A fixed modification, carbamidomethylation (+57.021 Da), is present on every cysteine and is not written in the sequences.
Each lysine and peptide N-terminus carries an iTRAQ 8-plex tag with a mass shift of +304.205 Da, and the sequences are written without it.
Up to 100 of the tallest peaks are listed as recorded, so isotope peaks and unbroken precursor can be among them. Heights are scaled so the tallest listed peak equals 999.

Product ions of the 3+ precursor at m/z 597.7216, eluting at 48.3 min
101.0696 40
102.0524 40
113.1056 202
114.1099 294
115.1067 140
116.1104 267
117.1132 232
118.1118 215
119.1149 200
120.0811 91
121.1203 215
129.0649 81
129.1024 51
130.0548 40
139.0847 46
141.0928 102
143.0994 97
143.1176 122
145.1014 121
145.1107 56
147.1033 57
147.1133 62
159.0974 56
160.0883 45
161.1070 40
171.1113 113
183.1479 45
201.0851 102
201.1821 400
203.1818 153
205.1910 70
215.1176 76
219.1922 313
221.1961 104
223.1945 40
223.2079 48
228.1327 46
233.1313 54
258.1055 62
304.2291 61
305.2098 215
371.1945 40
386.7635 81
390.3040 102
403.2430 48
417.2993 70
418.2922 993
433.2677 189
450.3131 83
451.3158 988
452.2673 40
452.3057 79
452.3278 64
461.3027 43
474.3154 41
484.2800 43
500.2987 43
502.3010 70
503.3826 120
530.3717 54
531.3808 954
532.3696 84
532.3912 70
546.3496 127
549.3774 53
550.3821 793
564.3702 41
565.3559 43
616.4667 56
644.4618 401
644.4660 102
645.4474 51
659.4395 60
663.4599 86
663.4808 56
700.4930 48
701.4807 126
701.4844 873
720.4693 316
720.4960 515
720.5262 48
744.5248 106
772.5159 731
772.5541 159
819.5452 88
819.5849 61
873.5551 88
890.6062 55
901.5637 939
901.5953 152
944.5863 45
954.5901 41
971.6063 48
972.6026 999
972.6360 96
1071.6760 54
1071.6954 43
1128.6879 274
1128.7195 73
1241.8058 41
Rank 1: LLLGAEAVGLVK 0.99
Formula: C69[13C]14H147N19[15N]2O21; Monoisotopic mass: 1790.1491 Da; Explained intensity: 68%; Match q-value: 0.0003; From protein: Anoctamin-10 (Ano10, Q8BH79); Neutral mass: 1790.143 Da; Residues the ladder does not order: none
Identified fragments: b7+ (972.6026), b1+ (418.2922), y1+ (451.3158), b2+ (531.3808), b6+ (901.5637), b4+ (701.4844), y2+ (550.3821), b5+ (772.5159), y4+ (720.4960), tag reporter (114.1099), b9+ (1128.6879), tag reporter (116.1104), tag reporter (117.1132), tag reporter (121.1203), intact tag (305.2098), tag reporter (118.1118), tag reporter (113.1056), tag reporter (119.1149), tag reporter (115.1067), internal LG-CO (143.1176), a2+ (503.3826), internal LG (171.1113), a5+ (744.5248), internal AE (201.0851), a1+ (390.3040), b3+ (644.4660), y5+ (819.5452), y6-NH3+ (873.5551), internal GA (129.0649), internal GAE (258.1055), y3+ (663.4808), a3+ (616.4667), y6+ (890.6062), b8+ (1071.6760), internal AVG (228.1327), y9-H2O++ (565.3559), b7-H2O+ (954.5901), internal GA-CO (101.0696), internal LGAE (371.1945)

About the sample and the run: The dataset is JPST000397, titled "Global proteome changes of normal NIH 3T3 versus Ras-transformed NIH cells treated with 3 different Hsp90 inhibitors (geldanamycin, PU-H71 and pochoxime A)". The sample is from Mus musculus. The sample: material: cultured fibroblast cells; time: 24 h treatment; medium: DMEM with 10% fetal bovine serum; mixed in run: normal NIH-3T3 and Ras-transformed NIH-3T3 cells treated with vehicle (DMSO), geldanamycin, PU-H71 or pochoxime A. Protease: trypsin. Source instrument: TripleTOF 5600.